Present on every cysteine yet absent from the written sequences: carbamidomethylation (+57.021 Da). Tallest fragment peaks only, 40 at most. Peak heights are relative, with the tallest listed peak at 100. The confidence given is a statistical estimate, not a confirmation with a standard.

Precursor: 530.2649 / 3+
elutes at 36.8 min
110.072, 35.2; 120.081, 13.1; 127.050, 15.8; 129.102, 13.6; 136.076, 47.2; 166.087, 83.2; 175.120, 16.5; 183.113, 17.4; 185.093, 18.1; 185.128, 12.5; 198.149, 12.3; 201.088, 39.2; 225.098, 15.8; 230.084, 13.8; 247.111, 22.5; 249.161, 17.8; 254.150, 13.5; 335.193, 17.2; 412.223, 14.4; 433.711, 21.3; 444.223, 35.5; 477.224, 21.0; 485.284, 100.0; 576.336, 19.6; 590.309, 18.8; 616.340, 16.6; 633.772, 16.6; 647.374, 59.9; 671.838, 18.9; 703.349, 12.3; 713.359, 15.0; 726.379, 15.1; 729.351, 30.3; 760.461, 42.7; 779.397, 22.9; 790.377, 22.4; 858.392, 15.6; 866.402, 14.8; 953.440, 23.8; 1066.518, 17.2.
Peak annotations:
110.072	imm H
136.076	imm Y
175.120	y1
183.113	b2-CH4SO
247.111	b2
433.711	y7^2+
477.224	y8^2+
485.284	y4
590.309	y10^2+
671.838	y11^2+
729.351	y6
866.402	y7
953.440	y8
1066.518	y9
Top hit: VM(ox)YLLSHEDPNVR 99%
Mods: oxidation on M2 | Molecular formula: C69H109N19O22S | Calculated mass: 1587.7715 Da | Observed mass: 1587.773 Da

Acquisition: Proteolysis was carried out with trypsin. Run on Q Exactive, fragmented with HCD.